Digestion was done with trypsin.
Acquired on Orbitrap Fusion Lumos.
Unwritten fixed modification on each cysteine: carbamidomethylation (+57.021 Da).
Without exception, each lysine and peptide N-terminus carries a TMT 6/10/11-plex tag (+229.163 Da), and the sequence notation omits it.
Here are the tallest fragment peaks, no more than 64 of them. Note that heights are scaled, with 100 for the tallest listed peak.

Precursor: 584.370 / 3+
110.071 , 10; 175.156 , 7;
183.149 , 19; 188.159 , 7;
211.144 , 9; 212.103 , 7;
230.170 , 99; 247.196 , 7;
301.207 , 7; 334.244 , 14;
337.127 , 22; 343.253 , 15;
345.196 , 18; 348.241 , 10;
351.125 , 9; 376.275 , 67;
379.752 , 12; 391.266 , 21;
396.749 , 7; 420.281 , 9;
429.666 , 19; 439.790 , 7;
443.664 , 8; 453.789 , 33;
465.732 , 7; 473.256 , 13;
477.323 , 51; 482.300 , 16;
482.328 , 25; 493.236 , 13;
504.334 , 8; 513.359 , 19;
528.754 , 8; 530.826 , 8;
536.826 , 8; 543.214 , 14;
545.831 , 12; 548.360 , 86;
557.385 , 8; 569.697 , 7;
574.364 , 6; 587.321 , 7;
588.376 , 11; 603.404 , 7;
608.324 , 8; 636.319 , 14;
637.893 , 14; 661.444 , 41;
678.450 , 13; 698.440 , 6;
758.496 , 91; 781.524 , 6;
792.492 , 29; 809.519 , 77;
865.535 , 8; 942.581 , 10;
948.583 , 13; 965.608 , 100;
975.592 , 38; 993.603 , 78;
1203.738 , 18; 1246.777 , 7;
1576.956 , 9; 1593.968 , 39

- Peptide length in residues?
  A total of 12 residues.

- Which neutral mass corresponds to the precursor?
  A neutral mass of 1750.088 Da follows from (m/z − 1.00728) × 3.

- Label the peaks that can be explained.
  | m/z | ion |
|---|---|
| 376.275 | y1 |
| 477.323 | y2 |
| 548.360 | y3 |
| 661.444 | y4 |
| 758.496 | y5 |
| 379.752 | y5²⁺ |
| 942.581 | y7 |
| 343.253 | b1 |
| 348.241 | b4²⁺ |
| 809.519 | b5 |
| 453.789 | b6²⁺ |
| 993.603 | b7 |
| 545.831 | b8²⁺ |
| 1203.738 | b9 |
| 637.893 | b10²⁺ |
| 482.328 | b2-NH3 |
| 678.450 | b4-NH3 |
| 792.492 | b5-NH3 |
| 396.749 | b5-NH3²⁺ |
| 975.592 | b7-H2O |
| 536.826 | b8-H2O²⁺ |
| 781.524 | a5 |
| 965.608 | a7 |
| 183.149 | internal-PL-CO |
| 211.144 | internal-PL |
| 212.103 | internal-NP |
| 230.170 | tag ion |

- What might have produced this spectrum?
  LRPVNPSPLATK (near certain)